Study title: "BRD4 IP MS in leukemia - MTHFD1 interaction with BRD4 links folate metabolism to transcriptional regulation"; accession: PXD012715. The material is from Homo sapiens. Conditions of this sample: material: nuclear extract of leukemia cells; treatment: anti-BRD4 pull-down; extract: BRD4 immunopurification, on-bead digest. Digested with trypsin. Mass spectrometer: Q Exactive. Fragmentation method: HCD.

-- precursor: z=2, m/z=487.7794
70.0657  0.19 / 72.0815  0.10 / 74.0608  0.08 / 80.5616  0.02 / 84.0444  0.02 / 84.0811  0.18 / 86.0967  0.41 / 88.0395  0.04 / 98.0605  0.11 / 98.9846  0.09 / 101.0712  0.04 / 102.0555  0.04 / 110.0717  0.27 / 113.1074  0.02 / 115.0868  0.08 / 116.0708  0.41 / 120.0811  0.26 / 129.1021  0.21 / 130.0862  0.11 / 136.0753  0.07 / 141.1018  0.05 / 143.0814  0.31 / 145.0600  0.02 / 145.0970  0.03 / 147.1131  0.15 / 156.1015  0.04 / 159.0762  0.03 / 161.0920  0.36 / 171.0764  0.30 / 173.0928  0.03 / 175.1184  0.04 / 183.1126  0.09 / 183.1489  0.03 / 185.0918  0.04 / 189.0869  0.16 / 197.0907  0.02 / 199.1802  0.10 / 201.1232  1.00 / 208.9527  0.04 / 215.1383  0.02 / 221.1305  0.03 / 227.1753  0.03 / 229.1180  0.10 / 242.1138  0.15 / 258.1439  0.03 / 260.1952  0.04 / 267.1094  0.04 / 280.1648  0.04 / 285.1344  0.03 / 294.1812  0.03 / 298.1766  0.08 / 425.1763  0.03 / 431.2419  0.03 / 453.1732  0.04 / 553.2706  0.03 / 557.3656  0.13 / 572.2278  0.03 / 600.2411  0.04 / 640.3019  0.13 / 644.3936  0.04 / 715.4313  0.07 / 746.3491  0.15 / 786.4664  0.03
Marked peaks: 147.1131 is y1 +K | 260.1952 is y2 +I | 557.3656 is y5 +PSL | 644.3936 is y6 +S | 715.4313 is y7 +A | 786.4664 is y8 +A | 189.0869 is b2 +ST | 129.1021 is y1-H2O | 130.0862 is y1-NH3 | 171.0764 is b2-H2O | 242.1138 is b3-H2O | 161.0920 is a2 | 280.1648 is int. PSL-H2O | 298.1766 is int. PSL | 70.0657 is imm P | 74.0608 is imm T | 84.0811 is imm K-NH3 | 86.0967 is imm L/I
Proposed sequence: STAASPSLIK
Match confidence: almost certain
Calculated mass: 973.5444 Da; Bond coverage: 6 of 9; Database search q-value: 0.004; Source protein: Lamina-associated polypeptide 2, isoform alpha (TMPO, P42166); Organism: Homo sapiens; Precursor neutral mass: 973.544 Da; Peptide ends: one end was not made by the enzyme; Stretches of unproven order: S1-T2, P6-L8